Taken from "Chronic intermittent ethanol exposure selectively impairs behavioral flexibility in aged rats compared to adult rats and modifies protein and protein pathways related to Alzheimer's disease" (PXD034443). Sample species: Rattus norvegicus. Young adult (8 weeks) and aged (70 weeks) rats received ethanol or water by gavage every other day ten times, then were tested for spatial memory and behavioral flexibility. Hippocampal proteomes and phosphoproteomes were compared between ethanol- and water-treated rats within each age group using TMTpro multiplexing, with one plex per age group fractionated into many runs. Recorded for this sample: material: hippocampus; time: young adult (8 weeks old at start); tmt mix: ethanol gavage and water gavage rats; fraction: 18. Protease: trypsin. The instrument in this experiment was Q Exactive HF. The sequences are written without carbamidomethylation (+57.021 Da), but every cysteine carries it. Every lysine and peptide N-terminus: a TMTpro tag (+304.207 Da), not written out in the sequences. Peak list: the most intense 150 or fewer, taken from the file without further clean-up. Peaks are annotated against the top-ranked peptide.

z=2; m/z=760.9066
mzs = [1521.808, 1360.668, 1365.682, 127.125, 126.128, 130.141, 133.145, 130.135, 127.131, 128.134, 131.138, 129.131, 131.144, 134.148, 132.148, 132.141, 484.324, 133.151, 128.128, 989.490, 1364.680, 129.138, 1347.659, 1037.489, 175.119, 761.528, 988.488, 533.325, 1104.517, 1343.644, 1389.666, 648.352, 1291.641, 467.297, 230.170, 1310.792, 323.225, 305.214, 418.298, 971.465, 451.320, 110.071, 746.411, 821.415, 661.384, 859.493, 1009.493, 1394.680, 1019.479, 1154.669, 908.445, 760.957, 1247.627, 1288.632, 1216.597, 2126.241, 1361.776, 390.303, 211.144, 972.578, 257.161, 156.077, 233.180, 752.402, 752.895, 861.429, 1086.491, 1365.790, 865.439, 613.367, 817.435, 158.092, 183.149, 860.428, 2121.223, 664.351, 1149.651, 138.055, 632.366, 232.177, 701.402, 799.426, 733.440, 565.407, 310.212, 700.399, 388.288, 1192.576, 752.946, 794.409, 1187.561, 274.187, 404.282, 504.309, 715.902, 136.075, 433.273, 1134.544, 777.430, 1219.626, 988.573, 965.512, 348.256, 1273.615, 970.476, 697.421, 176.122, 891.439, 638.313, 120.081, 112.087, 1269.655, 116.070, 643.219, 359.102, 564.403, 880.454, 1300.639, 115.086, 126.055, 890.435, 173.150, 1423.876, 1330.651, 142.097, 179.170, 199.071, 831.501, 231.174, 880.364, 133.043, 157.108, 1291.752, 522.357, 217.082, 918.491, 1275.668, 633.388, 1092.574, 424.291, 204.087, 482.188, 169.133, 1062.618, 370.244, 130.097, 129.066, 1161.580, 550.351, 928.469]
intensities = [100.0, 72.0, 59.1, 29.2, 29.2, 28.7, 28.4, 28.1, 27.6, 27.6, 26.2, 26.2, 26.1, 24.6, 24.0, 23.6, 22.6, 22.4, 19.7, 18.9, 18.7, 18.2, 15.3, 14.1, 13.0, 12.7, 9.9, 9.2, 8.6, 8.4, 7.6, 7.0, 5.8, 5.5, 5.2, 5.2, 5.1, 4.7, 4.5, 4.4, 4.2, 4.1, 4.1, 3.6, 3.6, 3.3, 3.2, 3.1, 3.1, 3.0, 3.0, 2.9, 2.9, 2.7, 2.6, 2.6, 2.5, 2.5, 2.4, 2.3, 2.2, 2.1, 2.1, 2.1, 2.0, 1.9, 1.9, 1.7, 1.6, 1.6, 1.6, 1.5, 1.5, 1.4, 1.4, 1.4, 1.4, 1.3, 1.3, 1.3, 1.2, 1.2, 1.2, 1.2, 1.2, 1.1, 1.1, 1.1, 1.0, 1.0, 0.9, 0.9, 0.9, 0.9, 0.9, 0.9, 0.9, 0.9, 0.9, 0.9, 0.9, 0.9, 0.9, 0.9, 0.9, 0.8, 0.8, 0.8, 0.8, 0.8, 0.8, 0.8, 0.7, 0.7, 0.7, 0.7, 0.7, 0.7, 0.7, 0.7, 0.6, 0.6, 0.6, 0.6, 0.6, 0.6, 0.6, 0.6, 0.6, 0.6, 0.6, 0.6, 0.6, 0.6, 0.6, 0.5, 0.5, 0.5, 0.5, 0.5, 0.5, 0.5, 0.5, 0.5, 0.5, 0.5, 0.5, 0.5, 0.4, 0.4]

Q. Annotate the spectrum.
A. {"175.119": "y1 +R", "274.187": "y2 +V", "484.324": "y4 +PL", "613.367": "y5 +E", "700.399": "y6 +S", "860.428": "y7 +C", "988.488": "y8 +Q", "418.298": "b1 +L", "533.325": "b2 +D", "661.384": "b3 +Q", "821.415": "b4 +C", "908.445": "b5 +S", "1037.489": "b6 +E", "1134.544": "b7 +P", "1247.627": "b8 +L", "157.108": "y1-H2O", "158.092": "y1-NH3", "257.161": "y2-NH3", "370.244": "y3-NH3", "467.297": "y4-NH3", "970.476": "y8-H2O", "971.465": "y8-NH3", "1086.491": "y9-NH3", "890.435": "b5-H2O", "1019.479": "b6-H2O", "390.303": "a1", "633.388": "a3", "880.454": "a5", "1009.493": "a6", "1219.626": "a8", "310.212": "internal PLV", "112.087": "imm R-NH3", "133.043": "imm C(cam)", "305.214": "tag ion", "126.128": "reporter", "127.125": "reporter", "127.131": "reporter", "128.128": "reporter", "128.134": "reporter", "129.131": "reporter", "129.138": "reporter", "130.135": "reporter", "130.141": "reporter", "131.138": "reporter", "131.144": "reporter", "132.141": "reporter", "132.148": "reporter", "133.145": "reporter", "133.151": "reporter", "134.148": "reporter", "176.122": "y1+i"}

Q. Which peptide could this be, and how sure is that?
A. LDQCSEPLVR (0.99)

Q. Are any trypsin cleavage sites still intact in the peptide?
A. Missed cleavages: none.

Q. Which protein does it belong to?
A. Leucine zipper putative tumor suppressor 3 (Lzts3, Q8K1Q4), residues 183 to 192.